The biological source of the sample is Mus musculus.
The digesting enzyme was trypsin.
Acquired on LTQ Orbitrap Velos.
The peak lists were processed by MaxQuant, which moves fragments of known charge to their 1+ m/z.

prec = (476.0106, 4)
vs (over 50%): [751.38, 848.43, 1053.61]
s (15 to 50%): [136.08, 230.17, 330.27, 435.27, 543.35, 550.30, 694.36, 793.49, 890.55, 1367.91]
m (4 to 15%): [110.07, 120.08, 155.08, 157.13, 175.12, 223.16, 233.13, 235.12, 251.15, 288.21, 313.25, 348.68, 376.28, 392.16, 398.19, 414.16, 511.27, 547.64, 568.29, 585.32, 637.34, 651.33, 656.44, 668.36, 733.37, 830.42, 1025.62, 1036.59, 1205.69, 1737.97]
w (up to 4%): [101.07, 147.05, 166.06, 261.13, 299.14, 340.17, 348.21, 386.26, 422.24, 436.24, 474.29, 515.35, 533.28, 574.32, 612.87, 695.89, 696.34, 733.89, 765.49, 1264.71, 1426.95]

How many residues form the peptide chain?
It contains 15 residues.

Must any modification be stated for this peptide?
Yes, the following: a TMT 6/10/11-plex tag on K7.

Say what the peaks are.
175.12 is y1 +R, 288.21 is y2 +L, 435.27 is y3 +F, 550.30 is y4 +D, 637.34 is y5 +S, 694.36 is y6 +G, 751.38 is y7 +G, 848.43 is y8 +P, 1205.69 is y9 +K[+229.1629], 695.89 is y11(2+) +GQ, 547.64 is y13(3+) +HL, 1737.97 is y14 +P, 261.13 is b2 +YP, 398.19 is b3 +H, 511.27 is b4 +L, 568.29 is b5 +G, 348.68 is b6(2+) +Q, 1053.61 is b7 +K[+229.1629], 1264.71 is b10 +PGG, 422.24 is b10(3+), 733.89 is b12(2+) +SD, 733.37 is y7-18, 830.42 is y8-18, 340.17 is b6-17(2+), 1036.59 is b7-17, 233.13 is a2, 1025.62 is a7, 155.08 is internal PG, 223.16 is internal HL-28, 235.12 is internal PH, 251.15 is internal HL, 299.14 is internal PGGS, 348.21 is internal PHL, 414.16 is internal PGGSD, 533.28 is internal PHLGQ, 543.35 is internal GQK[+229.1629], 656.44 is internal LGQK[+229.1629], 890.55 is internal PHLGQK[+229.1629], 101.07 is immonium Q, 110.07 is immonium H, 120.08 is immonium F, 136.08 is immonium Y, 230.17 is intact tag

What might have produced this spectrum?
1. YPHLGQK[+229.1629]PGGSDFLR (0.99)